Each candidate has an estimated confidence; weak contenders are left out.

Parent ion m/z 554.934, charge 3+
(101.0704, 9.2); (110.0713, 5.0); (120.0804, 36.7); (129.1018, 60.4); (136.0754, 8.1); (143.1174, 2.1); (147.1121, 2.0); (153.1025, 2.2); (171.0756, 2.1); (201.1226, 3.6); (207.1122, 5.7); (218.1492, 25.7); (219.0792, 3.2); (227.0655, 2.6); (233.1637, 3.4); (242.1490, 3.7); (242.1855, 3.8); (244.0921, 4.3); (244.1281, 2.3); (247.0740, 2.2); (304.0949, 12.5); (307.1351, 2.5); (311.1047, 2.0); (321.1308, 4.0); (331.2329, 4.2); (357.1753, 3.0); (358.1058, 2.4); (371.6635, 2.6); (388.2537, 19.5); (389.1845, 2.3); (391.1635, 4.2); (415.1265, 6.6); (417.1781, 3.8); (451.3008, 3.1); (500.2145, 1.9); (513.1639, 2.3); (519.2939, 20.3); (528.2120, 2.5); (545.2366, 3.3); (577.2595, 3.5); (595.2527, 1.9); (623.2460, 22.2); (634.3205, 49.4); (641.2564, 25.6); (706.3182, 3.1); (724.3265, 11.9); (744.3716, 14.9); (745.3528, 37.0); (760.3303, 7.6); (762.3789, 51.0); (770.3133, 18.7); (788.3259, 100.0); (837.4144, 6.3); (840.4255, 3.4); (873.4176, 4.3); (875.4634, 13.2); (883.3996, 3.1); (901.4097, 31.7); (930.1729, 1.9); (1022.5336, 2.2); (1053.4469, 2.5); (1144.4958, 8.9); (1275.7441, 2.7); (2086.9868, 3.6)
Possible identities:
1. KDM[+15.9949]YSFLQDMGLKA, probability 99%
Modifications: oxidation on M3
Theoretical neutral mass: 1661.7793 Da
Intensity explained: 82%
Measured neutral mass: 1661.780 Da
Stretches of unproven order: K1-D2, Y4-S5, K13-A14
What each peak is:
218.1492: y2
331.2329: y3
388.2537: y4
519.2939: y5
634.3205: y6
762.3789: y7
875.4634: y8
1022.5336: y9
244.1281: b2
391.1635: b3
641.2564: b5
321.1308: b5 2+
788.3259: b6
901.4097: b7
1144.4958: b9
201.1226: y2-NH3
744.3716: y7-H2O
745.3528: y7-NH3
577.2595: b5-CH4SO
623.2460: b5-H2O
724.3265: b6-CH4SO
770.3133: b6-H2O
837.4144: b7-CH4SO
883.3996: b7-H2O
760.3303: a6
873.4176: a7
219.0792: internal-DM-CO
242.1490: internal-LQ
242.1855: internal-LK
244.0921: internal-QD
247.0740: internal-DM
304.0949: internal-DMG
311.1047: internal-M[+15.9949]Y
357.1753: internal-LQD
417.1781: internal-DMGL
513.1639: internal-DM[+15.9949]YS
101.0704: immonium Q
120.0804: immonium F
136.0754: immonium Y

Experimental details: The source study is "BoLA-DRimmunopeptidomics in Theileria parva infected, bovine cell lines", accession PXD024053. The sample under study is from Bos taurus. Cell lysis, BoLA-I depletion then BoLA-DR immunoaffinity capture (ILA-21), acid elution, RP-HPLC fractionation with odd/even pooling; nanoLC-MS/MS on PepMap C18, HCD top20 on Orbitrap Fusion Lumos or Q Exactive HF-X. Digestion protocol: none (no protease).